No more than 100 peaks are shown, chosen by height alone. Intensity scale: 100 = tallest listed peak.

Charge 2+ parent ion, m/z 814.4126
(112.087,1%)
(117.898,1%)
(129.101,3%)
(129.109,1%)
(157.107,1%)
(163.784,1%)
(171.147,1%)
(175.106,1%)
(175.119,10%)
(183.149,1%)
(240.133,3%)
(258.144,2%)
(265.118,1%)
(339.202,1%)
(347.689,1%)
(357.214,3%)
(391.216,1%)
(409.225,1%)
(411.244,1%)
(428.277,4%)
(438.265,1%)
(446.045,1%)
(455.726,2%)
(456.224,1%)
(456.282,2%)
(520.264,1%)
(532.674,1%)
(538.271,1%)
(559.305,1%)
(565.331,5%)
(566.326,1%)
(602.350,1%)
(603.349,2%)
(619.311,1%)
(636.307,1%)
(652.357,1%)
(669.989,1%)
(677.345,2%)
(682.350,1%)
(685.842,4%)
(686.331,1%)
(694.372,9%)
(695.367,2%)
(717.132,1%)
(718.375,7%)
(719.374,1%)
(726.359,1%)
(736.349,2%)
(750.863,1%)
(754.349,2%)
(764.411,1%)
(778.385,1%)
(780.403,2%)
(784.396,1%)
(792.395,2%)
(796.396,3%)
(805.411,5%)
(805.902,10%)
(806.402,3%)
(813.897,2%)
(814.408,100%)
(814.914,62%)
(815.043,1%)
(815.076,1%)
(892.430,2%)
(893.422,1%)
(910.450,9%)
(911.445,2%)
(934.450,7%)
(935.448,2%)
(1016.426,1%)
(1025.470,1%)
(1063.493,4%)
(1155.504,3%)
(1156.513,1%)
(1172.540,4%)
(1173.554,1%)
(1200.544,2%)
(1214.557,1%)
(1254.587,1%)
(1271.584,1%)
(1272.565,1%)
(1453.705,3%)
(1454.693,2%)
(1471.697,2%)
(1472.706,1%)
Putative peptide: KEVVFDTDEHPRR (very high, 99%)
Modifications: none
Molecular formula: C70H110N22O23
Calculated mass: 1626.8114 Da
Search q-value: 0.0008
Protein match: Acetyl-CoA acetyltransferase (HMP0721_1667, E6MHW2)
Position in protein: 215-227
Species: Pseudoramibacter alactolyticus
Neutral mass: 1626.811 Da
Order not shown by the fragments: K1-E2, T7-D8, P11-R12
Peak identities: 112.087 immonium R-NH3, 157.107 y1-H2O, 175.119 y1, 240.133 b2-H2O, 258.144 b2, 339.202 b3-H2O, 357.214 b3, 411.244 y3-NH3, 428.277 y3, 438.265 b4-H2O, 455.726 y7++, 456.224 y7++ iso1, 456.282 b4, 520.264 internal-EHPR, 565.331 y4, 603.349 b5, 636.307 y10++, 677.345 y5-NH3, 685.842 y11++, 694.372 y5, 718.375 b6, 719.374 b6 iso1, 805.411 precursor-H2O++, 805.902 precursor-NH3++, 806.402 precursor-NH3++ iso1, 814.408 precursor++, 814.914 precursor++ iso1, 892.430 y7-H2O, 893.422 y7-NH3, 910.450 y7, 934.450 b8, 935.448 b8 iso1, 1025.470 y8, 1063.493 b9, 1155.504 y9-NH3, 1156.513 y9-NH3 iso1, 1172.540 y9, 1173.554 y9 iso1, 1200.544 b10, 1254.587 y10-NH3, 1453.705 b12

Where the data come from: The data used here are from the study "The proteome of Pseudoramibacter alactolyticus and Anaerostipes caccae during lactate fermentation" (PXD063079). The study's record names Anaerostipes caccae and Pseudoramibacter alactolyticus. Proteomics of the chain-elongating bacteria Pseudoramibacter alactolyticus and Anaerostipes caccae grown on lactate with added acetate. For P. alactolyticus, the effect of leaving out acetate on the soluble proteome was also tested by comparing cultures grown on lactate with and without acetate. Cleaved with trypsin. The instrument was Q Exactive, and the fragmentation method was HCD.